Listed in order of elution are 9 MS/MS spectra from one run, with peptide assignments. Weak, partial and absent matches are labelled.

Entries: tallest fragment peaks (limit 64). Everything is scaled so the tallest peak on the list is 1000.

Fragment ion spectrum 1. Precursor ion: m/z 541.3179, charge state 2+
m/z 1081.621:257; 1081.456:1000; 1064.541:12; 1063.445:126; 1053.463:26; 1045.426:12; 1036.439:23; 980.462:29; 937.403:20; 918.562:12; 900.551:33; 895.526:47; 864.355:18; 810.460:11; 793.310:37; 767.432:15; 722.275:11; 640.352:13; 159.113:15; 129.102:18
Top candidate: SVKKKISEY
Estimated probability: 0.90
Molecular formula: C49H84N12O15; Monoisotopic mass: 1080.6179 Da; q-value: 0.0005; Protein match: Zinc finger protein with KRAB and SCAN domains 5 (ZKSCAN5, Q9Y2L8); Residues the ladder does not order: S1-V2, K4-E8
Annotated peaks: y6 (767.432), y7 (895.526), b8 (900.551), a2 (159.113), parent (1081.621)

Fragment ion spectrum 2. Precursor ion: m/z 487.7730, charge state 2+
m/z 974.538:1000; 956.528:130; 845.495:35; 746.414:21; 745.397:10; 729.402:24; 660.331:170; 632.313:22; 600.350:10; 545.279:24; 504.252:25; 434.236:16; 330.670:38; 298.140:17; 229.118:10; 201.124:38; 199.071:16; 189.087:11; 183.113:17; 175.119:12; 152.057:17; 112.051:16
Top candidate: EVALSSRGR
Estimated probability: 0.90
Molecular formula: C39H71N15O14; Monoisotopic mass: 973.5305 Da; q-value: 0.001; Protein match: Rho-related GTP-binding protein RhoD (RHOD, O00212); Residues the ladder does not order: A3-G8
Annotated peaks: y1 (175.119), y7 (746.414), y8 (845.495), b2 (229.118), y5-NH3 (545.279), y7-NH3 (729.402), a2 (201.124), parent (974.538)

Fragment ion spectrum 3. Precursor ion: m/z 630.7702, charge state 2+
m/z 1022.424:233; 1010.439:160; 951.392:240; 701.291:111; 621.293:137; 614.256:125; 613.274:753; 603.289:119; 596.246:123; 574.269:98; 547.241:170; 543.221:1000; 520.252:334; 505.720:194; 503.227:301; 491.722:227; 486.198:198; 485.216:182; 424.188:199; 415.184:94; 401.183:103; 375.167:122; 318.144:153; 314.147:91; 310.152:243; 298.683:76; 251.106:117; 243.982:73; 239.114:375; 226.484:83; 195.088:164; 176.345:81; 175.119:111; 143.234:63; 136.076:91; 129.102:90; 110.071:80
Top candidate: THAPTHSDYTM
Estimated probability: 0.90
Molecular formula: C53H77N15O19S; Monoisotopic mass: 1259.5241 Da; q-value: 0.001; Protein match: Poly [ADP-ribose] polymerase 2 (PARP2, Q9UGN5); Residues the ladder does not order: T1-H2, P4-D8, T10-M11
Annotated peaks: y2 (251.106), y8 (951.392), y9 (1022.424), b2 (239.114), b3 (310.152), b8^2 (424.188), b9 (1010.439), b9^2 (505.720), b8-H2O^2 (415.184), b10-H2O^2 (547.241), int. PTHSDY (701.291), imm. H (110.071), imm. Y (136.076)

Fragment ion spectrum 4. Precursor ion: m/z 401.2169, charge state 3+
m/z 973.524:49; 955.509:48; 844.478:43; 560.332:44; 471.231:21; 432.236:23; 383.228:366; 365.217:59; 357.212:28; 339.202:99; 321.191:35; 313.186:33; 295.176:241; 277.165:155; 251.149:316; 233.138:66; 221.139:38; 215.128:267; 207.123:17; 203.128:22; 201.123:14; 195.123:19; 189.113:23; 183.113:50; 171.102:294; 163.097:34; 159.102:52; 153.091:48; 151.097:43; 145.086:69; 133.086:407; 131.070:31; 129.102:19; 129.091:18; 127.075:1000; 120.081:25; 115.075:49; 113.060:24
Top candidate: EVEGAGVKAWR
Estimated probability: 0.90
Molecular formula: C53H84N16O16; Monoisotopic mass: 1200.6251 Da; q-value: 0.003; Protein match: Arrestin domain-containing protein 1 (ARRDC1, Q8N5I2); Residues the ladder does not order: E1-V2, G4-V7, A9-R11
Annotated peaks: y3 (432.236), y4 (560.332), y8 (844.478), y9 (973.524), y9-H2O (955.509), a2 (201.123)

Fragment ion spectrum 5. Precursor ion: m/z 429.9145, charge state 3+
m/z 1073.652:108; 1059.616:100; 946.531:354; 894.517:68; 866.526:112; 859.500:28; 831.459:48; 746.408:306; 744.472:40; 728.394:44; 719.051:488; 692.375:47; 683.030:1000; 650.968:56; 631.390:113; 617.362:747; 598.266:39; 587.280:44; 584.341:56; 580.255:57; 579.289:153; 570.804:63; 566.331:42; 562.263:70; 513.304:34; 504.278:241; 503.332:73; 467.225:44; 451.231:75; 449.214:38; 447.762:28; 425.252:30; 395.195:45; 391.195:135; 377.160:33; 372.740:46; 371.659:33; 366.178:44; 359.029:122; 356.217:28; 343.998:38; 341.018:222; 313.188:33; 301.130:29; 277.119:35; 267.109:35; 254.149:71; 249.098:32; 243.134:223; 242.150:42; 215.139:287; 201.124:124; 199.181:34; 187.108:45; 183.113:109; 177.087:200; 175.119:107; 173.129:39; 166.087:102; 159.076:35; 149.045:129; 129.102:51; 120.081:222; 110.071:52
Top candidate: EVISDLQSKLR
Estimated probability: 0.90
Molecular formula: C55H98N16O19; Monoisotopic mass: 1286.7194 Da; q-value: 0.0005; Protein match: DNA repair protein RAD50 (RAD50, Q92878); Residues the ladder does not order: E1-V2, S8-L10
Annotated peaks: y1 (175.119), y4 (503.332), y5 (631.390), y6 (744.472), y6^2 (372.740), y7 (859.500), y8 (946.531), y9 (1059.616), a2 (201.124)
Probable second peptide in the scan: EHVTMLQERF/3 at m/z 430.55, with y1 (166.087), b2 (267.109), b3 (366.178), y3 (451.231), b4 (467.225), y4 (579.289), b5 (598.266), y5 (692.375)

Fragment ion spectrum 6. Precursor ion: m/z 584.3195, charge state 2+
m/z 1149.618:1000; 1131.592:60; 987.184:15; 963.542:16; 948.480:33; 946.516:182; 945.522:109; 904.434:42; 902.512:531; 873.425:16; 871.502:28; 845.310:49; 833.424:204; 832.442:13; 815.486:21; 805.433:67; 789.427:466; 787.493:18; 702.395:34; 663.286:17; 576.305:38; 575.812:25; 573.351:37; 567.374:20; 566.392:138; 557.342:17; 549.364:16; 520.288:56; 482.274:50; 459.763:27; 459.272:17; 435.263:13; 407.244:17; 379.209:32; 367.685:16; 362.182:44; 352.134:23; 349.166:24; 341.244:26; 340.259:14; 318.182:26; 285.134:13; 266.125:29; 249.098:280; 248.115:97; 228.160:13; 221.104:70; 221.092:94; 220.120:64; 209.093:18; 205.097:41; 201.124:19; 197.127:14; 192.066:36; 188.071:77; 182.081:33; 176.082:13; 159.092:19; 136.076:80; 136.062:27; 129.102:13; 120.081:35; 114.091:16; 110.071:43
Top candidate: QHISERVLW
Estimated probability: 0.99
Molecular formula: C53H82N16O14; Monoisotopic mass: 1166.6196 Da; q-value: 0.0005; Protein match: Kelch repeat and BTB domain-containing protein 2 (KBTBD2, Q8IY47); Residues the ladder does not order: R6-V7
Annotated peaks: y1 (205.097), y2 (318.182), y4 (573.351), y5 (702.395), y6 (789.427), y7 (902.512), y8^2 (520.288), b2 (266.125), b3 (379.209), b8 (963.542), b8^2 (482.274), b2-H2O (248.115), b2-NH3 (249.098), b3-NH3 (362.182), b6-NH3^2 (367.685), b7-H2O (832.442), b7-NH3 (833.424), b8-H2O (945.522), b8-NH3 (946.516), int. IS (201.124), imm. H (110.071), imm. W (159.092)

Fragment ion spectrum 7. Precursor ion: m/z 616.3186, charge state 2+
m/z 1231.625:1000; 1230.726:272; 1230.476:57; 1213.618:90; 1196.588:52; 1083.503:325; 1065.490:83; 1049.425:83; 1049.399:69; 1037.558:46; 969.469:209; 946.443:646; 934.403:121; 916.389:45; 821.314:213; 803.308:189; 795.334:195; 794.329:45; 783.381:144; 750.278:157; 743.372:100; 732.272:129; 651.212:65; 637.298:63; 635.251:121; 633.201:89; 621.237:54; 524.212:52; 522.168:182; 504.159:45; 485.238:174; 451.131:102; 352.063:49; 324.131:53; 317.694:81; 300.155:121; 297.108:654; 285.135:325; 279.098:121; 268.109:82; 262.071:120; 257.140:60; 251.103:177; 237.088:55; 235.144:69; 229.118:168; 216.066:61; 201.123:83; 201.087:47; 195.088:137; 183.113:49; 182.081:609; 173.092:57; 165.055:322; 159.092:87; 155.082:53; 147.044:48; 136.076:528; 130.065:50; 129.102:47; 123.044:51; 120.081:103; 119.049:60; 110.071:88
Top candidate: GHEEALSKFTL
Estimated probability: 0.55
Annotated peaks: y9 (1037.558), b2 (195.088), b3 (324.131), b5 (524.212), b6 (637.298), b10-NH3 (1083.503), imm. H (110.071), imm. F (120.081)

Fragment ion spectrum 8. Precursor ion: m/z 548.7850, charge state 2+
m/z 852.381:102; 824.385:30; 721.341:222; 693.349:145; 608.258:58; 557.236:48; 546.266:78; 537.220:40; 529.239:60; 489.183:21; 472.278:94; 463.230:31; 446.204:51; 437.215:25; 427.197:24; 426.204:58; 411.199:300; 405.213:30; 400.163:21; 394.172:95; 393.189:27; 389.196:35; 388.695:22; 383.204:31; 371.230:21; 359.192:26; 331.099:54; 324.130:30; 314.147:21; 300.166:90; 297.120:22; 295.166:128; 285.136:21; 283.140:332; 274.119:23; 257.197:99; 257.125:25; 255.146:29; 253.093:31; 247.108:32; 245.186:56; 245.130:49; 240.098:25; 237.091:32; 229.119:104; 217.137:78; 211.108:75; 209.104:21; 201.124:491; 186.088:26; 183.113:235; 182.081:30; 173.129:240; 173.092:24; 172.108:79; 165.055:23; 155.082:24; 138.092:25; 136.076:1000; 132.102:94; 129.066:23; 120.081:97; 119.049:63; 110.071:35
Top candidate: FHDHALMII
Estimated probability: 0.90
Molecular formula: C51H77N13O12S; Monoisotopic mass: 1095.5535 Da; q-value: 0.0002; Protein match: Cytochrome c oxidase subunit 2 (MT-CO2, P00403); Residues the ladder does not order: F1-H2
Annotated peaks: y1 (132.102), y2 (245.186), b2 (285.136), b3 (400.163), b4 (537.220), b5 (608.258), b6 (721.341), b7 (852.381), a6 (693.349), a7 (824.385), imm. H (110.071), imm. F (120.081)

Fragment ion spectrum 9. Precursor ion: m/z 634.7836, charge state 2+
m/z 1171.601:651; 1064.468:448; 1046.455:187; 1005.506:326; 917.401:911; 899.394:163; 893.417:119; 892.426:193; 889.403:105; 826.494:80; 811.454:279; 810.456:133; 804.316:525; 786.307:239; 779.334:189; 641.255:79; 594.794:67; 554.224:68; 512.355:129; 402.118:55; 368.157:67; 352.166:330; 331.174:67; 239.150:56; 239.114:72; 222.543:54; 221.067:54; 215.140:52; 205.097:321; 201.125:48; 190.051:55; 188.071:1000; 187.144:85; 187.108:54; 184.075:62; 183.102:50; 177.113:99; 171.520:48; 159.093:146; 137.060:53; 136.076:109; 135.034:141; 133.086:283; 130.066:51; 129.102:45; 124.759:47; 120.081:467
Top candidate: THEEGSYLFW
Estimated probability: 0.99
Molecular formula: C60H77N13O18; Monoisotopic mass: 1267.5510 Da; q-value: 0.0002; Protein match: Golgi resident protein GCP60 (ACBD3, Q9H3P7); Residues the ladder does not order: T1-H2, E4-G5
Annotated peaks: y1 (205.097), y2 (352.166), b2 (239.114), b3 (368.157), b5 (554.224), b6 (641.255), b7 (804.316), b8 (917.401), b9 (1064.468), b7-H2O (786.307), b8-H2O (899.394), b9-H2O (1046.455), a8 (889.403), imm. F (120.081), imm. Y (136.076), imm. W (159.093)

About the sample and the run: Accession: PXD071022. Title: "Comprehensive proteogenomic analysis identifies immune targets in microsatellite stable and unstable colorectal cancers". Biological source: Homo sapiens. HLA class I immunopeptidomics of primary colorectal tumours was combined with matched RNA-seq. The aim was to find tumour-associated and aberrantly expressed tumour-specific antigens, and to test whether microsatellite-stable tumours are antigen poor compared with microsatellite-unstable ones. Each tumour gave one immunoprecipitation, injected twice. The sample: material: primary tumor tissue (colon); clinical group: colorectal adenocarcinoma; extract: HLA class I peptides (W6/32 immunoprecipitation). Measurement was carried out with no protease digestion. MS/MS acquired on Orbitrap Ascend.